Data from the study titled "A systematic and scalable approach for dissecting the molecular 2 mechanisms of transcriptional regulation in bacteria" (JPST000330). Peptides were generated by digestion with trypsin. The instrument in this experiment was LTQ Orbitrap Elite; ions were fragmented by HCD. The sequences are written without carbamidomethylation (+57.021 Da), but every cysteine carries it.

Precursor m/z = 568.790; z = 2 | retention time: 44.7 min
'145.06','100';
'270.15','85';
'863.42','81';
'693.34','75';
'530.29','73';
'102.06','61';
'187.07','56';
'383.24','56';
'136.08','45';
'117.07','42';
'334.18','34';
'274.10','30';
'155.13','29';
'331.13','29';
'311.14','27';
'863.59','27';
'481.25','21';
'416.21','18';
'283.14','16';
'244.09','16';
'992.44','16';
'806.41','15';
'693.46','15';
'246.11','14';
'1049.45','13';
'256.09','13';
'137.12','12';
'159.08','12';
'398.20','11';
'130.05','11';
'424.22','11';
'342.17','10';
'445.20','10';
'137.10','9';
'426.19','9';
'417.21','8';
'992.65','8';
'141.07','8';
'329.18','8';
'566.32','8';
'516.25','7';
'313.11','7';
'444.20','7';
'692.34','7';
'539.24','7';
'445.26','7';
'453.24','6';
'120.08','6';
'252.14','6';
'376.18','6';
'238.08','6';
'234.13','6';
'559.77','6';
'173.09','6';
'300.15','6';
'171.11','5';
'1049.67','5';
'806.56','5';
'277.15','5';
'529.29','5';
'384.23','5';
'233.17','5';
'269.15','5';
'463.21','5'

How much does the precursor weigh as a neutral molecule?
1135.565 Da, i.e. (m/z − 1.00728) × 2.

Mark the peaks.
155.13 [y1+ +K[Label:13C(6)15N(2)]], 270.15 [y2+ +D], 383.24 [y3+ +I], 145.06 [b2+ +SG], 274.10 [b3+ +E], 331.13 [b4+ +G], 137.12 [y1-H2O+], 252.14 [y2-H2O+], 256.09 [b3-H2O+], 313.11 [b4-H2O+], 117.07 [a2+], 246.11 [a3+], 159.08 [internal-GE-CO], 171.11 [internal-GL], 187.07 [internal-GE], 244.09 [internal-GEG], 277.15 [internal-LY], 283.14 [internal-YF-CO], 300.15 [internal-EGL], 311.14 [internal-YF], 334.18 [internal-GLY], 376.18 [internal-FID], 424.22 [internal-LYF], 463.21 [internal-EGLY], 481.25 [internal-GLYF], 102.06 [E immonium], 120.08 [F immonium], 136.08 [Y immonium]

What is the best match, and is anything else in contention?
SGEGLYFIDK[Label:13C(6)15N(2)]
Match confidence: firm

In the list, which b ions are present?
b2, b3 and b4.

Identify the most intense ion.
The ion at m/z 145.06 is b2+, corresponding to the first 2 residues (SG), charge 1+.